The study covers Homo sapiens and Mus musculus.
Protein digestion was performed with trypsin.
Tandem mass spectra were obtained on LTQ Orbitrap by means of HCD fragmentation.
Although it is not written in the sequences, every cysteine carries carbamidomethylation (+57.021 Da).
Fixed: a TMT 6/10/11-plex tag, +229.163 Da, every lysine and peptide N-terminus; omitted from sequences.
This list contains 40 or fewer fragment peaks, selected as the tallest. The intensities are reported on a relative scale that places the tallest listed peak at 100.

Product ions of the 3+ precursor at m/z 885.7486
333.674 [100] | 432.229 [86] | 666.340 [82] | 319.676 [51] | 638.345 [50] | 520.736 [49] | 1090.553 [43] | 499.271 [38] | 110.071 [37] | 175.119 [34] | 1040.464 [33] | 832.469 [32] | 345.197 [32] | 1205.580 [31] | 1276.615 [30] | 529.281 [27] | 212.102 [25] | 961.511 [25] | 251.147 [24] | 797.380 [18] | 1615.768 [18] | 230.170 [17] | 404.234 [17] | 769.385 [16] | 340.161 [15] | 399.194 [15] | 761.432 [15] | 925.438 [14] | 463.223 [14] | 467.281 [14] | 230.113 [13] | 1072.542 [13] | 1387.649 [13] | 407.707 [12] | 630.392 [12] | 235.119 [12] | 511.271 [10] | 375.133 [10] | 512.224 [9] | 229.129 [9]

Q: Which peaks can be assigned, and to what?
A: 175.119 y1, 630.392 y5, 761.432 y6, 832.469 y7, 961.511 y8, 1090.553 y9, 1205.580 y10, 1276.615 y11, 1615.768 y14, 345.197 b1, 432.229 b2, 529.281 b3, 666.340 b4, 333.674 b4++, 797.380 b5, 399.194 b5++, 925.438 b6, 463.223 b6++, 1040.464 b7, 520.736 b7++, 1072.542 y9-H2O, 1387.649 y12-NH3, 511.271 b3-H2O, 512.224 b7-NH3++, 404.234 a2, 638.345 a4, 769.385 a5, 212.102 internal PN, 230.113 internal TQ, 235.119 internal PH, 340.161 internal PNQ, 375.133 internal MQD, 110.071 immonium H, 230.170 cleaved tag

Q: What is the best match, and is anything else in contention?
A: DSPHMQDPNQADEEAMTQIIR
ID confidence: almost certain